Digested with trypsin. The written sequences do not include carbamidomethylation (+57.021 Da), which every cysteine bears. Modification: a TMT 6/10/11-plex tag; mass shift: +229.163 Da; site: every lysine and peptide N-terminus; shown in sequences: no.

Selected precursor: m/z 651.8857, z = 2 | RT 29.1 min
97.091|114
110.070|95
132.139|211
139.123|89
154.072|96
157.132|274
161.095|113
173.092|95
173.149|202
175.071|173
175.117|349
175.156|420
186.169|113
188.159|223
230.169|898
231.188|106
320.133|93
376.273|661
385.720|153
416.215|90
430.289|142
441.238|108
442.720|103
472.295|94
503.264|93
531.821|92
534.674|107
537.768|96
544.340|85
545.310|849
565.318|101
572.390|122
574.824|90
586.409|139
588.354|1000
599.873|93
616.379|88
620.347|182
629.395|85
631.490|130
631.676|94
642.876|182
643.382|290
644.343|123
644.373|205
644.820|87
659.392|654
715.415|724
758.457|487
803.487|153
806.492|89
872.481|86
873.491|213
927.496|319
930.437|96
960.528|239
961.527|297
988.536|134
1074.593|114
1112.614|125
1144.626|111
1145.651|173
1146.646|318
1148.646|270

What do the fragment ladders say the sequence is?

The precursor at m/z 651.8857 with charge 2+ has a neutral mass of 1301.757 Da.

Series: y; read from: C-terminus; start: water plus a proton (19.018):
y1 376.273: +357.255 = K(+229.16)
y3 588.354: +212.081 = a gap that could be D + P
y4 659.392: +71.038 = A
y5 758.457: +99.065 = V
y6 873.491: +115.034 = D
y7 960.528: +87.037 = S
Remainder from the last y ion to MH+: 342.24 = L/I with the terminal +229.16

The b ions, taken from the N-terminus, build up from a proton (1.007):
b2 430.289: +429.282 = a gap that could be L/I + S, or T + V, after taking off the terminal +229.16
b3 545.310: +115.021 = D
b4 644.373: +99.063 = V
b5 715.415: +71.042 = A
b7 927.496: +212.081 = a gap that could be D + P
Mass difference, last b ion to MH+ minus H2O: 357.26 = K(+229.16)

The steps fix LSDVA<212.081>K, where a mass stands for residues that they leave open. Mass does not tell L from I, so L stands for either.

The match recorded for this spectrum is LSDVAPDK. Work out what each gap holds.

Gap 212.081 -> PD (212.080)
Peptide mass: 1301.760 Da (calculated).

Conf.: 99%
Assignments:
| m/z | ion |
|---|---|
| 230.169 | intact tag |
| 376.273 | y1 |
| 430.289 | b2 |
| 545.310 | b3 |
| 588.354 | y3 |
| 642.876 | parent-18^2 |
| 643.382 | parent-17^2 |
| 644.373 | b4 |
| 659.392 | y4 |
| 715.415 | b5 |
| 758.457 | y5 |
| 873.491 | y6 |
| 927.496 | b7 |
| 960.528 | y7 |